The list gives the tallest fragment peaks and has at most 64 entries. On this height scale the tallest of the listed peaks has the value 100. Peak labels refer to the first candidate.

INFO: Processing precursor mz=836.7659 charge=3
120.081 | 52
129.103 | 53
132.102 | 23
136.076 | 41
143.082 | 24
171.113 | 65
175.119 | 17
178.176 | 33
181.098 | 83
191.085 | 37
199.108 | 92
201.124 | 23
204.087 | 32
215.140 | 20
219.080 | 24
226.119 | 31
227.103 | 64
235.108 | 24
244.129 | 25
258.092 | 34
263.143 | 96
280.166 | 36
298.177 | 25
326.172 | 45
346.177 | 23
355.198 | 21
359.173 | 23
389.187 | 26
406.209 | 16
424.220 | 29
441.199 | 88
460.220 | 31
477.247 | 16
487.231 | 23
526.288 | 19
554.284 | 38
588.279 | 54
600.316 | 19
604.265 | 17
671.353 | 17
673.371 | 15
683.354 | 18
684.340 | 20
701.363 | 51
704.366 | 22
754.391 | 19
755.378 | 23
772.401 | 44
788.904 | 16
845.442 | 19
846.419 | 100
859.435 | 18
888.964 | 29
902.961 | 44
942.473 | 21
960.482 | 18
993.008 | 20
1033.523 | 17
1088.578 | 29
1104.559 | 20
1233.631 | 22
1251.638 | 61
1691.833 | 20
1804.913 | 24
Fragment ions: 132.102: y1+ +L, 263.143: y2+ +M, 704.366: y7+, 199.108: b2+ +TP, 346.177: b3+ +F, 460.220: b4+ +N, 588.279: b5+ +Q, 701.363: b6+ +L, 772.401: b7+ +A, 859.435: b8+ +S, 960.482: b9+ +T, 1088.578: b10+ +K, 1251.638: b11+ +Y, 788.904: b14++ +PEV, 1691.833: b15+ +D, 846.419: b15++, 1804.913: b16+ +L, 902.961: b16++, 389.187: y4-H2O+, 181.098: b2-H2O+, 683.354: b6-H2O+, 684.340: b6-NH3+, 754.391: b7-H2O+, 755.378: b7-NH3+, 942.473: b9-H2O+, 1233.631: b11-H2O+, 993.008: b18-H2O++, 171.113: a2+, 673.371: a6+, 191.085: int(SM-CO), 201.124: int(TV), 219.080: int(SM), 226.119: int(VGS-H2O), 227.103: int(PE), 244.129: int(VGS), 280.166: int(PTV-H2O), 298.177: int(PTV), 326.172: int(PEV), 355.198: int(PTVG), 359.173: int(PFN), 441.199: int(PEVD), 487.231: int(PFNQ), 554.284: int(PEVDL), 600.316: int(PFNQL), 671.353: int(PFNQLA), 120.081: F immonium, 136.076: Y immonium
Interpretation: TPFNQLASTKYPEVDLPTVGSML
Match probability: 0.98
Modified residues: none
Formula: C113H178N26O36S
Precursor mass error: +5.6 ppm
Intensity explained: 80%
Cleavages seen: 15 of 22
Measured neutral mass: 2507.276 Da
Termini: one end was not made by the enzyme
Residues the ladder does not order: T1-P2, P12-V14, P17-S21

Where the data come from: The digesting enzyme was trypsin. The instrument in this experiment was Orbitrap Fusion Lumos; ions were fragmented by HCD.